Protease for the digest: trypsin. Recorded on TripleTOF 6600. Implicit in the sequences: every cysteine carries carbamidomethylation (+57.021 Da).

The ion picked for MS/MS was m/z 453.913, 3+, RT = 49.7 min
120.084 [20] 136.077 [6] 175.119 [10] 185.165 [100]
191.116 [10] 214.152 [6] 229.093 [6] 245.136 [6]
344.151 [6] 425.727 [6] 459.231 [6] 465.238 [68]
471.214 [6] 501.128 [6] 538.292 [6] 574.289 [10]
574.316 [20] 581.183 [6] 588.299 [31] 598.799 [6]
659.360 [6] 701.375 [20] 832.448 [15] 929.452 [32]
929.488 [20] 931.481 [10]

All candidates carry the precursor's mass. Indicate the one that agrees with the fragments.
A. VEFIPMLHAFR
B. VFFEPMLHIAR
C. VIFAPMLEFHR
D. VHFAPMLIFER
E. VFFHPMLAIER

It is C, VIFAPMLEFHR. Matching b and y ions: 1 for A, 1 for B, 6 for C, 1 for D and 1 for E.

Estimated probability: 99%
Peak labels: 175.12 is y1, 185.17 is a2, 245.14 is ML internal, 465.24 is y7 2+, 574.29 is y9 2+, 588.30 is y4, 659.36 is b6, 701.38 is y5